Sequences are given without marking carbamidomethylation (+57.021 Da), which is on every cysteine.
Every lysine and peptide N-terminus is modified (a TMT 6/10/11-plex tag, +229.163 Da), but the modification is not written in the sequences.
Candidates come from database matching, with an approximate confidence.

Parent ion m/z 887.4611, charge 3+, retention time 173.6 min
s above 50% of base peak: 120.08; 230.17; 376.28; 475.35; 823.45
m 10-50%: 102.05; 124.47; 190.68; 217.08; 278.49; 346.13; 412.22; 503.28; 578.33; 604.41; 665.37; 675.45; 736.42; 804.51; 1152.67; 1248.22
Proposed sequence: NYASASLSEFLSEEVEAEVK
Probability correct: 99%
Precursor mass error: -0.7 ppm
Intensity explained: 72%
Protein match: Nucleolar protein 58 (Nop58, Q6DFW4)
Organism: Mus musculus
Matched peaks: {"120.08": "F immonium", "376.28": "y1", "412.22": "b6++", "475.35": "y2", "578.33": "b3", "604.41": "y3", "665.37": "b4", "675.45": "y4", "736.42": "b5", "804.51": "y5", "823.45": "b6", "1152.67": "b9"}

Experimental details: Derived from Mus musculus. Recorded for this sample: strain: FVB; material: embryo lysate; time: embryonic day 11.5; extract: 4xS1m aptamer RNA pulldown, RNase A eluate. Proteolysis: trypsin. Spectra were acquired by HCD fragmentation; the instrument was LTQ Orbitrap Elite. Expect fragment mass errors of up to 0.5 m/z.